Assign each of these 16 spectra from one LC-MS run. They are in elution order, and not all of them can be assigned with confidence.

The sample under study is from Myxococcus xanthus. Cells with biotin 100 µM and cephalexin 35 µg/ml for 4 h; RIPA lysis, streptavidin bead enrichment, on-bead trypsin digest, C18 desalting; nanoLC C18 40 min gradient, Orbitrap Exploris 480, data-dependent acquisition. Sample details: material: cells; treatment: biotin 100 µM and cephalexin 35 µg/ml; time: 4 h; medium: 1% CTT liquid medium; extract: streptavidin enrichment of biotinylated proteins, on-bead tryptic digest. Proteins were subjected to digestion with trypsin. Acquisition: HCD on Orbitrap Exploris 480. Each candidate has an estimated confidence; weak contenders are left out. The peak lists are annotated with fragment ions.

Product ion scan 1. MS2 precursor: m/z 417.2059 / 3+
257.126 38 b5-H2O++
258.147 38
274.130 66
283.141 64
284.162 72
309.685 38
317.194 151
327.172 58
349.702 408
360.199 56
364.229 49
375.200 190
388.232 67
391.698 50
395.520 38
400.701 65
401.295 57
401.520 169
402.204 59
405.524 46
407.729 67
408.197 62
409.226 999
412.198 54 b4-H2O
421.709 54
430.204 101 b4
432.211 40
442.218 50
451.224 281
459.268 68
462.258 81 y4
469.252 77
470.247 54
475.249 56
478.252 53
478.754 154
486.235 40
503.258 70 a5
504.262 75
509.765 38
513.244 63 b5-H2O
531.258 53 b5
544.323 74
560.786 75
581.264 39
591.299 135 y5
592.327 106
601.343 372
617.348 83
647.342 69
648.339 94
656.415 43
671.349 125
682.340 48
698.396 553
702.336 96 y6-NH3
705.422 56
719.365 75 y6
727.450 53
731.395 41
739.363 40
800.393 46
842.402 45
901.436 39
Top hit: SRGETQEDSLK, 0.90
Modified residues: none
Monoisotopic mass: 1248.5946 Da
Intensity explained: 11%
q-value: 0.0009
From protein: GNAT family N-acetyltransferase (HNV28_35680, Q8VQY0)

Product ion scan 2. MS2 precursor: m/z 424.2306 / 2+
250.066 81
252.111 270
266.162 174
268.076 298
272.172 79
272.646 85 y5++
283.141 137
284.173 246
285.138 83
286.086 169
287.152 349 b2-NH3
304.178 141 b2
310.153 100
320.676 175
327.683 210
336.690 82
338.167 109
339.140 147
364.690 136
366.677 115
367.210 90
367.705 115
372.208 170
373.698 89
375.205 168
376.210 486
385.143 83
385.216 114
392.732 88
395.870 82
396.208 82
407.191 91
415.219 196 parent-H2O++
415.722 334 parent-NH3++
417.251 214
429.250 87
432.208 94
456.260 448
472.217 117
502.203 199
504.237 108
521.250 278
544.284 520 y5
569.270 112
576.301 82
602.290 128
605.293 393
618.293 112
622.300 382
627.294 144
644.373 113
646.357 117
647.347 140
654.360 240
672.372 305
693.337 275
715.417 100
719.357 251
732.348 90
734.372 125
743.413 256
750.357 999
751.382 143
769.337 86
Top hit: FRPGQSR, 0.35
Further peaks fit a co-eluting peptide: VGATC[+57.0215]VSR, charge 2, m/z 425.22; its peaks: y4 521.250, y5 622.300, y6 693.337, y7 750.357

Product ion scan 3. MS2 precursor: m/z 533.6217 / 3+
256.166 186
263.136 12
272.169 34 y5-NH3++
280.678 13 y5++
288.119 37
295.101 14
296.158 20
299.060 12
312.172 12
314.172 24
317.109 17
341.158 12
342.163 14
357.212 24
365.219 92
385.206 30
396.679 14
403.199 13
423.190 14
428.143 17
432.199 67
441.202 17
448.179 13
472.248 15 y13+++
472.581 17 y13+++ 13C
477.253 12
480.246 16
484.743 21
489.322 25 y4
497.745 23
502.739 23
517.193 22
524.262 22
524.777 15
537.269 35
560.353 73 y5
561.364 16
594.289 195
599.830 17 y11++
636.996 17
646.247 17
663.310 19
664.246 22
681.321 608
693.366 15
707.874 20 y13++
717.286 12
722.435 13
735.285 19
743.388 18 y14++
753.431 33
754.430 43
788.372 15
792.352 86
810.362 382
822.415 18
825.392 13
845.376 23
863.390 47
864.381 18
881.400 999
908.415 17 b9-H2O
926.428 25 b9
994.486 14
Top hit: LASEHATDTIASVKR, 0.90
Modified residues: none
Monoisotopic mass: 1597.8424 Da
Intensity explained: 7%
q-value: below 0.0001
From protein: Chaperone protein HscA homolog (hscA, Q1D2G2)
Further peaks fit a co-eluting peptide: ALAESGGDFAK, charge 2, m/z 533.26; its peaks: b3 256.166, y3 365.219, y4 480.246, y5 537.269, y6 594.289, y7 681.321, y8 810.362, y9 881.400, y10 994.486

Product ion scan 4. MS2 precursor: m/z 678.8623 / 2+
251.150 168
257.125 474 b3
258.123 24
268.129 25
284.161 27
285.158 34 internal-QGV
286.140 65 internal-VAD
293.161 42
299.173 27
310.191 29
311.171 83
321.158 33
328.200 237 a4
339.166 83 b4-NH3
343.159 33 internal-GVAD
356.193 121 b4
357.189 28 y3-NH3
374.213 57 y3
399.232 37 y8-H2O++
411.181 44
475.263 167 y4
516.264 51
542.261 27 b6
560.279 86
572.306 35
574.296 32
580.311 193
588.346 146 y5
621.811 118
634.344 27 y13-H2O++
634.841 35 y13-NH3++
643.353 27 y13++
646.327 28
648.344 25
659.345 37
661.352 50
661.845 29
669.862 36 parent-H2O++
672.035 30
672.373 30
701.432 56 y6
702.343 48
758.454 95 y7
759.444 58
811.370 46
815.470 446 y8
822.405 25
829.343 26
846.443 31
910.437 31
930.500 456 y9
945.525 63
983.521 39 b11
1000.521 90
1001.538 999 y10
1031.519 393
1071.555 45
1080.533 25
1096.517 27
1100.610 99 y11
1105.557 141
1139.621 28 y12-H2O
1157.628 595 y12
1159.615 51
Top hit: AQGVADGGLLTQAR, 0.99
Modified residues: none
Monoisotopic mass: 1355.7157 Da
Intensity explained: 65%
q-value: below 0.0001
From protein: Large ribosomal subunit protein bL25 (rplY, A0AAE6G324)

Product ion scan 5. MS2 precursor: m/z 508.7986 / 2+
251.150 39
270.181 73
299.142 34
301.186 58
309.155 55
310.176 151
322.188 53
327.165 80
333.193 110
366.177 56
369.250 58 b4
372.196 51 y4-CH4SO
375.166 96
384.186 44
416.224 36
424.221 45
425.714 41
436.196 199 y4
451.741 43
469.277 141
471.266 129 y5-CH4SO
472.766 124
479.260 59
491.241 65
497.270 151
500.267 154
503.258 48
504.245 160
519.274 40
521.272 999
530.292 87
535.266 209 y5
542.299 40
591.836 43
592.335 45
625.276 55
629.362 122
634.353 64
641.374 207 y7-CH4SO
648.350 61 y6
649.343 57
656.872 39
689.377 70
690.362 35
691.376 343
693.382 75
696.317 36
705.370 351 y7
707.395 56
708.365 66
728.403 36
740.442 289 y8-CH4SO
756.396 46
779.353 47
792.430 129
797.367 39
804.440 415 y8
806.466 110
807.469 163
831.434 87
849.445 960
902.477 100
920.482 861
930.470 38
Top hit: LVVGLVGM[+15.9949]GR, 0.90
Modified residues: oxidation on M8
Monoisotopic mass: 1015.5848 Da
Intensity explained: 22%
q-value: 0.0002

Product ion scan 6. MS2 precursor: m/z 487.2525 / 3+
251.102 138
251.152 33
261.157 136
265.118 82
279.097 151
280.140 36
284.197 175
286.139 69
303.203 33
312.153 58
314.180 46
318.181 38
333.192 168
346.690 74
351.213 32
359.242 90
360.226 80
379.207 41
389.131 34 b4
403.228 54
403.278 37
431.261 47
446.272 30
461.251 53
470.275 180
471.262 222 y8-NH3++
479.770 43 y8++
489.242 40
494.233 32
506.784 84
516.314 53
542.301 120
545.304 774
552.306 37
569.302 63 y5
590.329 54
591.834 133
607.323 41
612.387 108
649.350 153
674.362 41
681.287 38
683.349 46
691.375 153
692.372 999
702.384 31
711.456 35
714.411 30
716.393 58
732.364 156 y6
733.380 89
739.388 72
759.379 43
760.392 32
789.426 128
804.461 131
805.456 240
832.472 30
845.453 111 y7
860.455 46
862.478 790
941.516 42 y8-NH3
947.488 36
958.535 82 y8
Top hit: GDDTILLYGHLDK, 0.90
Modified residues: none
Monoisotopic mass: 1458.7355 Da
Intensity explained: 10%
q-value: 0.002
From protein: M20/M25/M40 family metallo-hydrolase (HNV28_32625, A0A7Y4MVT2)

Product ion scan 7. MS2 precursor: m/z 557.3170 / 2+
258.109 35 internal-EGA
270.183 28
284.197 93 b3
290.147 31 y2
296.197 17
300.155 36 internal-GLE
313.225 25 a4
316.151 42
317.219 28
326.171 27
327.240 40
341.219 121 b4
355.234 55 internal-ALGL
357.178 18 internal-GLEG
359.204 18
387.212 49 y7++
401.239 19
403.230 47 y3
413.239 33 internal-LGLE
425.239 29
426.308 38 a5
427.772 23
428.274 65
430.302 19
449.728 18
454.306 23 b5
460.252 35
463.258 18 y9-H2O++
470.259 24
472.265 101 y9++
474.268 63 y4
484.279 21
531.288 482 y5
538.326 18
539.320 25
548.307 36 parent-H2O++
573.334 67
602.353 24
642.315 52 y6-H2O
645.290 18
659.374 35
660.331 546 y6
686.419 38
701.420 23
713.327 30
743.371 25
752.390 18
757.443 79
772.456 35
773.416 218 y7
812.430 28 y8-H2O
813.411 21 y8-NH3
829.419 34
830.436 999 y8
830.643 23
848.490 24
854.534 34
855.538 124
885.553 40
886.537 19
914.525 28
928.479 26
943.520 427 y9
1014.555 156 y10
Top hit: VALGLEGALDR, 0.99
Modified residues: none
Monoisotopic mass: 1112.6190 Da
Intensity explained: 75%
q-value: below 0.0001
From protein: Tryptophan 2,3-dioxygenase (Q4VPT1)

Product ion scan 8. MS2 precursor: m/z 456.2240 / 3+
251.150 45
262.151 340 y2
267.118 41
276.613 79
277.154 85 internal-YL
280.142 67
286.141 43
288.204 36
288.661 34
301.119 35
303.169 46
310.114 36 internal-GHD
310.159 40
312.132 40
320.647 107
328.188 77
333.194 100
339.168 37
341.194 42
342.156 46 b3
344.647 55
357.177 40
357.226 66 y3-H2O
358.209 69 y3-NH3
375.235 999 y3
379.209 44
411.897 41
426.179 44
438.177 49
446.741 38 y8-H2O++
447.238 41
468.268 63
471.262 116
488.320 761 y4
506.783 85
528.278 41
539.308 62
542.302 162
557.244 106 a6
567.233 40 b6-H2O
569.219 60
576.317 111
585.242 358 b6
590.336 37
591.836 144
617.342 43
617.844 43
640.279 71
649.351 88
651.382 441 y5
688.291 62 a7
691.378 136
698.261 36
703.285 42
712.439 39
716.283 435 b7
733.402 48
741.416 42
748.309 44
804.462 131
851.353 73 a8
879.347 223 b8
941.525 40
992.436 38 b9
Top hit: FGHDGAMYLLSR, 0.99
Modified residues: none
Monoisotopic mass: 1365.6500 Da
Intensity explained: 60%
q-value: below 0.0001
From protein: prolyl oligopeptidase (BHS09_15135, A0AAE6FZJ4)
Further peaks fit a co-eluting peptide: ADVAAHITGTVWK, charge 3, m/z 456.91; its peaks: b3 286.141, y2 333.194, b4 357.177, y6 691.378, y7 804.462, y8 941.525

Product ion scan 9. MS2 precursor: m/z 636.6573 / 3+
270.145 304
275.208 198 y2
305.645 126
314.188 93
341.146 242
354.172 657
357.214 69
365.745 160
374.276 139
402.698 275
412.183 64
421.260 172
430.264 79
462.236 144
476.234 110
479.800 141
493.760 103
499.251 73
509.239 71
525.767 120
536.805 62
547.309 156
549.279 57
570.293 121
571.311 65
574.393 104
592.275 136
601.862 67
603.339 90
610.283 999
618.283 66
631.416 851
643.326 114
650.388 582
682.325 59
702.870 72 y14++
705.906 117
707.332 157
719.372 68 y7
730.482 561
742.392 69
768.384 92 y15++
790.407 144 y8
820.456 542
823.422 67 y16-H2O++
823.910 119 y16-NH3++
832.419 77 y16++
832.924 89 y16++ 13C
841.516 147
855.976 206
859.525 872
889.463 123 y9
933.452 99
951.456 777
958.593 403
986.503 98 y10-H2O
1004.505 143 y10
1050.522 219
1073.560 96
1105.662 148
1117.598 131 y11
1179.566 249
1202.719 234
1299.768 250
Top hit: MIQMTSVLDVADNSGAKK, 0.90
Modified residues: none
Monoisotopic mass: 1906.9492 Da
Intensity explained: 11%
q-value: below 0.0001
From protein: Large ribosomal subunit protein uL14 (rplN, Q1D765)
Further peaks fit a co-eluting peptide: TPAPDQPPFVEVGSIVKK, charge 3, m/z 637.02; its peaks: b3 270.145, y3 374.276, y5 574.393, b6 610.283, y6 631.416, b7 707.332, y7 730.482, y8 859.525, b9 951.456, y9 958.593, b10 1050.522, y10 1105.662, b11 1179.566, y11 1202.719, y12 1299.768

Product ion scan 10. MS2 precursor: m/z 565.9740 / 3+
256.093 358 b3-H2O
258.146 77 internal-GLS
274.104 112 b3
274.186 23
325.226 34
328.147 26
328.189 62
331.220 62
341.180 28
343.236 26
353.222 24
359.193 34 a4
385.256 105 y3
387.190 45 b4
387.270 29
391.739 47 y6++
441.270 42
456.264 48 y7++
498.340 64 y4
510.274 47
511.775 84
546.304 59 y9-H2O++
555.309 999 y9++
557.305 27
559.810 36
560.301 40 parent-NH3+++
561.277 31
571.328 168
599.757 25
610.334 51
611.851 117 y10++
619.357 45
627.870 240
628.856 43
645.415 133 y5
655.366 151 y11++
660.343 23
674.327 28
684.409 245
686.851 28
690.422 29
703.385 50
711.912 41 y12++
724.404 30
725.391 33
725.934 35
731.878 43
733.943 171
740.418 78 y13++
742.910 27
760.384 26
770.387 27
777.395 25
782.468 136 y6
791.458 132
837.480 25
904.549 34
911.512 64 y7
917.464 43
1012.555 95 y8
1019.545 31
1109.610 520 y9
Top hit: DTGLSIPTEHFLPIR, 0.99
Modified residues: none
Monoisotopic mass: 1694.8992 Da
Intensity explained: 60%
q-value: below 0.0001

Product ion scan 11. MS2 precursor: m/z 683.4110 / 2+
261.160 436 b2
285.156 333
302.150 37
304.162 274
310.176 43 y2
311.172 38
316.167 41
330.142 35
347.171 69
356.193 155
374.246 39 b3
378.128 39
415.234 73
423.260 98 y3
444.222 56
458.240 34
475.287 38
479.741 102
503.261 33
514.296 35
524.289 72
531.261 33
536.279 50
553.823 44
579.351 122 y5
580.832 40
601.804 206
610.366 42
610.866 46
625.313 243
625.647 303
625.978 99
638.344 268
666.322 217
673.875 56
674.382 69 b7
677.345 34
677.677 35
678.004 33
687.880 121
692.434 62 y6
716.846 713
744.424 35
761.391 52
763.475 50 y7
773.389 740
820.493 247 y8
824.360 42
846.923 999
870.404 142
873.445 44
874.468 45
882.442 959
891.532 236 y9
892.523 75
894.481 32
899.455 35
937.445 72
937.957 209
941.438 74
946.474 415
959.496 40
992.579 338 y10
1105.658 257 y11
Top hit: FLLTAGAIGVLYK, 0.99
Modified residues: none
Monoisotopic mass: 1364.8068 Da
Intensity explained: 20%
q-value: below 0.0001

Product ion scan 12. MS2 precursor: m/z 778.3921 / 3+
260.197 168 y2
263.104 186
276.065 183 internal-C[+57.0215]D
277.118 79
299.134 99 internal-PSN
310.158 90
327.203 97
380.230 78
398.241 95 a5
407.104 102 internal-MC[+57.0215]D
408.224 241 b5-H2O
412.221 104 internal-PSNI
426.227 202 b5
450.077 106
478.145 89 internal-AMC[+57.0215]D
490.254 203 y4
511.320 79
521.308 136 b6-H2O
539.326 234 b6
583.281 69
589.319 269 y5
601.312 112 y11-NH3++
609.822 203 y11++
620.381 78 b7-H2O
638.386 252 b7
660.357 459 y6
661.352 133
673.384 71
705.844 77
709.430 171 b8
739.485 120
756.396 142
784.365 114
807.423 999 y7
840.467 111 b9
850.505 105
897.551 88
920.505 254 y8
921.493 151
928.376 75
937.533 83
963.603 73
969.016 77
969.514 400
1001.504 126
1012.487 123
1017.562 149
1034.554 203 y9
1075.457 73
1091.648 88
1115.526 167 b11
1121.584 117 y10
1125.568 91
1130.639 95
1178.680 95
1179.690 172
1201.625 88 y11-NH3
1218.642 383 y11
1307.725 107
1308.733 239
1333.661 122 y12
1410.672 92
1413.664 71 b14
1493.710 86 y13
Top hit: AGPSLIVAMC[+57.0215]DPSNIFAVDDLK, 0.99
Modified residues: carbamidomethylation on C10
Monoisotopic mass: 2332.1443 Da
Intensity explained: 60%
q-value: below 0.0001
From protein: Type IV pilus assembly ATPase PilB (pilB, Q1D098)

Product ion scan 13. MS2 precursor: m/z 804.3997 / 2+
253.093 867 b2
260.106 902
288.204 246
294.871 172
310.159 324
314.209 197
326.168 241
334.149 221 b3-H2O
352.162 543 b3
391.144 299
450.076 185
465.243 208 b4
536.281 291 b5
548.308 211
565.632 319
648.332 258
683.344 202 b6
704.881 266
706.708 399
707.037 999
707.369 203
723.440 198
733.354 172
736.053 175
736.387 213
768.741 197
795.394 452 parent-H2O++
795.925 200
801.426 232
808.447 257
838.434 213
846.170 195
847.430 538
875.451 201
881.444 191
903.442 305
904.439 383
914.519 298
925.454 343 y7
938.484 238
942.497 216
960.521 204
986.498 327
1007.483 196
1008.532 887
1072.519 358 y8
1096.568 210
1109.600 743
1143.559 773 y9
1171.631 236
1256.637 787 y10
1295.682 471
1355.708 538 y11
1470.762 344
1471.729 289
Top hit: HDVIAFLTFMEER, 0.90
Modified residues: none
Monoisotopic mass: 1606.7814 Da
Intensity explained: 29%
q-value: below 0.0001

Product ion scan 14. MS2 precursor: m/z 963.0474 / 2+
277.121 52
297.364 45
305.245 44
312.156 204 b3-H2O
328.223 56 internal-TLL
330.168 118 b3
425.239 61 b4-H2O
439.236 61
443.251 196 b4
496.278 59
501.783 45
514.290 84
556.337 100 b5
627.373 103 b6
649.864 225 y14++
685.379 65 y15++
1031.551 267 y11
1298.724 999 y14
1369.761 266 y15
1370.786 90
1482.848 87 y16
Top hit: DTLLLAPGIGAGALALATMR, 0.90
Modified residues: none
Monoisotopic mass: 1924.0816 Da
Intensity explained: 85%
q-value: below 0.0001

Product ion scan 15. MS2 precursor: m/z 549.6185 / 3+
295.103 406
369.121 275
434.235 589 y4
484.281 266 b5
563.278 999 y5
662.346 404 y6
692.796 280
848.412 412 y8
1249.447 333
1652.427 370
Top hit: EAALVMIADAVEASTR, 0.90
Modified residues: none
Monoisotopic mass: 1645.8345 Da
Intensity explained: 62%
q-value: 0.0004

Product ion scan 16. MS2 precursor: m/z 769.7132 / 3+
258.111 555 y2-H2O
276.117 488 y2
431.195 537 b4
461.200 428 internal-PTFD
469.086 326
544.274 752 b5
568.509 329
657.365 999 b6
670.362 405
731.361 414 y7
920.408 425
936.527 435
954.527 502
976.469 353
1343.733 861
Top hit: MLADLIPTFDTINMIGGEVEQ, 0.90
Modified residues: none
Monoisotopic mass: 2306.1174 Da
Intensity explained: 53%
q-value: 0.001
From protein: NADH-quinone oxidoreductase subunit D (nuoD, Q1D8S7)